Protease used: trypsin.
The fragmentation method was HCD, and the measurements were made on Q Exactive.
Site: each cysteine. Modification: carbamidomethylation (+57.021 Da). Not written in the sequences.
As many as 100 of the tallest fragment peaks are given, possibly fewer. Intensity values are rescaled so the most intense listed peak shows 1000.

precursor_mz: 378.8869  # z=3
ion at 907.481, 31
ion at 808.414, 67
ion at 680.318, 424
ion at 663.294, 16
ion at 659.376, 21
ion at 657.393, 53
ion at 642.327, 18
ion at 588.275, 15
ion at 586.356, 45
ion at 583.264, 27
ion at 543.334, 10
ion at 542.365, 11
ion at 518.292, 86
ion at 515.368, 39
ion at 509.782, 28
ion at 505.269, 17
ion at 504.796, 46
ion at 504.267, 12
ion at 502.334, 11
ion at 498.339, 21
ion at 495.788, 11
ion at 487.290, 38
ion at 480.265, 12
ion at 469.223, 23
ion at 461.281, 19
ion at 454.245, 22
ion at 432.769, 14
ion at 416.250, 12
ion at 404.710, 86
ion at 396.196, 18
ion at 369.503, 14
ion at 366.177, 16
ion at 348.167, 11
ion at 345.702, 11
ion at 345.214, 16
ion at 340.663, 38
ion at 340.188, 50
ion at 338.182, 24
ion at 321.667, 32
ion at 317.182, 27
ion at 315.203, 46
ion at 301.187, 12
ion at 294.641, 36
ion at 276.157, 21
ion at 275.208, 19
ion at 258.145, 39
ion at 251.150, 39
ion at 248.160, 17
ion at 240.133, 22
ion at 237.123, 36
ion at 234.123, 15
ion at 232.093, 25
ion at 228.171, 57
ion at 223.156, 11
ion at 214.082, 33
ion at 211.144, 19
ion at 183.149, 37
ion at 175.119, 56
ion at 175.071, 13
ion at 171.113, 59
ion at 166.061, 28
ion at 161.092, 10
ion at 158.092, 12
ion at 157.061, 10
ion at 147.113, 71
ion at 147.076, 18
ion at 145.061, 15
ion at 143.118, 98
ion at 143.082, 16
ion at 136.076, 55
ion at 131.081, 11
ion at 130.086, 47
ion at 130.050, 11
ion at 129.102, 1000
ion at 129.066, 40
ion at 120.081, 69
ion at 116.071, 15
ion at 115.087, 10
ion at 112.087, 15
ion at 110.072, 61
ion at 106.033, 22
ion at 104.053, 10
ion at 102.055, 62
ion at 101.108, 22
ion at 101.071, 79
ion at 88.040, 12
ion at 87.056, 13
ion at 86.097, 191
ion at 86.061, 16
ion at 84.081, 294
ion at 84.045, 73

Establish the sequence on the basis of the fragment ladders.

Precursor m/z = 378.8869, charge = 3+, neutral mass = 1133.639 Da.

Starting from water plus a proton (19.018), the y series reads from the C-terminus:
y1 175.119: +156.101 = R
y2 338.182: +163.063 = Y
y3 469.223: +131.041 = M
y4 583.264: +114.041 = N
y5 680.318: +97.054 = P
y6 808.414: +128.096 = K
y7 907.481: +99.067 = V
Step from the last y ion to MH+: 227.17 = a gap consistent with K + V

Combined: {227.17}VKPNMYR. These steps give only the mass of each gap.

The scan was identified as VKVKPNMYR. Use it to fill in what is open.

Gap 227.17 -> VK (227.163)
Its calculated mass is 1133.638 Da, and the precursor gives 1133.639.

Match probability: 99%
Marked peaks: {"y5": 680.318, "immonium K-NH3": 84.081, "y8^2": 518.292, "y6^2": 404.710, "y6": 808.414, "b2": 228.171, "y1": 175.119, "immonium Y": 136.076, "y5^2": 340.663, "y7": 907.481, "y8-NH3^2": 509.782, "y4": 583.264, "y2": 338.182, "y3": 469.223, "y7^2": 454.245, "immonium K": 101.108, "b2-NH3": 211.144, "y6-NH3^2": 396.196, "y5-NH3": 663.294, "immonium R-NH3": 112.087, "immonium N": 87.056, "y1-NH3": 158.092, "immonium M": 104.053}